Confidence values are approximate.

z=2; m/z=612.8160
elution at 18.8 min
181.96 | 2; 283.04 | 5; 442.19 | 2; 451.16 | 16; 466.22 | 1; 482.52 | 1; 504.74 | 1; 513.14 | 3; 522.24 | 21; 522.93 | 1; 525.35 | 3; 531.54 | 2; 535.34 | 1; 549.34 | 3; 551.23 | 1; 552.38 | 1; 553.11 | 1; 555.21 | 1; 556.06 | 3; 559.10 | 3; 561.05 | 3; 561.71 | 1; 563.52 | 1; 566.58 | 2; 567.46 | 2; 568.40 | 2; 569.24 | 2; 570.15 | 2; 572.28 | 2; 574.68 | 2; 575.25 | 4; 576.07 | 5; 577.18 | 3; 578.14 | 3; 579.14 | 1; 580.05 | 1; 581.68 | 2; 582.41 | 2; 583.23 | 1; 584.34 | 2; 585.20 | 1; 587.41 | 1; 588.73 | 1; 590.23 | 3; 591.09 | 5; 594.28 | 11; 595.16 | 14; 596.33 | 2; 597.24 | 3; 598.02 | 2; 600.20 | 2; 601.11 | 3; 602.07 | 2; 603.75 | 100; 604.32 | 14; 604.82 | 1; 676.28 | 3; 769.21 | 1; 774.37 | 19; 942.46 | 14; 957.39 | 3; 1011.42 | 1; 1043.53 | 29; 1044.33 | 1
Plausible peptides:
  VPAPPSPQPATY, high
Modified residues: none; Elemental formula: C57H85N13O17; Monoisotopic mass: 1223.6186 Da; Mass error: -1.0 ppm; Cleavages seen: 5 of 11; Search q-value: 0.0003; Specificity: one end was not made by the enzyme
Fragment ions:
283.04	y2
451.16	y4
549.34	b6
603.75	precursor-H2O²⁺
676.28	y6
774.37	b8
942.46	b10
957.39	y9
1043.53	b11

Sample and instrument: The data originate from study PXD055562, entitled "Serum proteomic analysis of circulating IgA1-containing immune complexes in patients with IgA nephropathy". The sample material stems from Homo sapiens. Sample details: material: blood serum; extract: monomeric IgA1 fraction. The protease used was trypsin. The mass spectrometer was LTQ Orbitrap Velos. The fragment scans are low resolution (about ±0.5 m/z).